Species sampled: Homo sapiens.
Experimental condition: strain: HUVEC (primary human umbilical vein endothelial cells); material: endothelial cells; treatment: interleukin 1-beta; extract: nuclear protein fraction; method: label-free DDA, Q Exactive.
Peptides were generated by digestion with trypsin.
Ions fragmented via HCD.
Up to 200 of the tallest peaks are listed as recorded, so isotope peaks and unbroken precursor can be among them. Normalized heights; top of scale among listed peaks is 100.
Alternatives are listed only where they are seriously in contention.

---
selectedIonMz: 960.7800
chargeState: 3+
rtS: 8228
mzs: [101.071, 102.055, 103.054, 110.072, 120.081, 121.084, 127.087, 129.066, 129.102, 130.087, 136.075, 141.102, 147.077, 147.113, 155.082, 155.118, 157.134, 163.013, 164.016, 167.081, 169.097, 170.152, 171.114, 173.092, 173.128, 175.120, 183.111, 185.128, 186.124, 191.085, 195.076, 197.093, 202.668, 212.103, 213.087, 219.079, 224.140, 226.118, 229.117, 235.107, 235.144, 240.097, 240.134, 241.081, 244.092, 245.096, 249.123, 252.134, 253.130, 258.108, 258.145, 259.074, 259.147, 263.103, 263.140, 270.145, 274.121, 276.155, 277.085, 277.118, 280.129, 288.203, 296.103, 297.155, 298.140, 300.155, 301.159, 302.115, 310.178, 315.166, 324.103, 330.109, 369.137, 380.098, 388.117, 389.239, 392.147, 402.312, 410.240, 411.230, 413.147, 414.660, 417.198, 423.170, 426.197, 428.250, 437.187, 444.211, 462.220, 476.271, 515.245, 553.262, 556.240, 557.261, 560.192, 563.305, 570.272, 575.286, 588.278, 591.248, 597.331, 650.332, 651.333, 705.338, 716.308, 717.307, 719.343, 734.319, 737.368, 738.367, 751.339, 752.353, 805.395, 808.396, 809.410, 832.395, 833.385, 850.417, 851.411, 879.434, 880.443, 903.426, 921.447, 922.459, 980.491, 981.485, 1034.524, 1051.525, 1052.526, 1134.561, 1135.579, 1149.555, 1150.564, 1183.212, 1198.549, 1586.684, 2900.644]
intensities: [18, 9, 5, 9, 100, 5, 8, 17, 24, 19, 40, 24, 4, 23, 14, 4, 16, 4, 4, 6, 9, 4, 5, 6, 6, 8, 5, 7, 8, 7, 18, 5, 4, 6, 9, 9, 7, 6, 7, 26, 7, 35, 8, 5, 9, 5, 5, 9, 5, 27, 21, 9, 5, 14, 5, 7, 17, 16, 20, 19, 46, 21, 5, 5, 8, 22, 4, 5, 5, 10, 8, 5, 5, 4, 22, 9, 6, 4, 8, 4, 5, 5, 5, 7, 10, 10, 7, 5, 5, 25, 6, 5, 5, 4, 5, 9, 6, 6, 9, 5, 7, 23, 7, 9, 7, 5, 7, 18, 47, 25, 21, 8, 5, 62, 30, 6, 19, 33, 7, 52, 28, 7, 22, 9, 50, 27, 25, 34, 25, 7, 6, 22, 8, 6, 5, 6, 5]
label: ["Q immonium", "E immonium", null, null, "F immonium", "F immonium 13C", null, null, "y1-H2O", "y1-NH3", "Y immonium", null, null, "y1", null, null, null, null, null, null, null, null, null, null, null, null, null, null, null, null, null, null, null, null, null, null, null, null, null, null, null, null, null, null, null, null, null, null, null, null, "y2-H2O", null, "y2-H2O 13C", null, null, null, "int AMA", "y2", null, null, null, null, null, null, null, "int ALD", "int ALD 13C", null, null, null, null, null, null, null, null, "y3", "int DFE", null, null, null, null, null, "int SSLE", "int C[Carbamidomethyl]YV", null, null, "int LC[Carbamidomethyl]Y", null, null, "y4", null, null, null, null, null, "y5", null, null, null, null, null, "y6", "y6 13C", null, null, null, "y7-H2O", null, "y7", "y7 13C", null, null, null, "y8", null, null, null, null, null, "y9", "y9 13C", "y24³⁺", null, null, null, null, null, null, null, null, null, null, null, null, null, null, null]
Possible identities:
* [Carbamyl]-EKLC[Carbamidomethyl]YVALDFEQEMAMAASSSSLEK, 85%
Formula: C122H194N30O44S3; Calculated mass: 2879.3027 Da; Intensity explained: 36%; From protein: POTE ankyrin domain family member I (POTEI, P0CG38); Position in protein: 914-938; Organism: Homo sapiens; Measured neutral mass: 2879.318 Da; Residues whose order the peaks leave open: K2-M16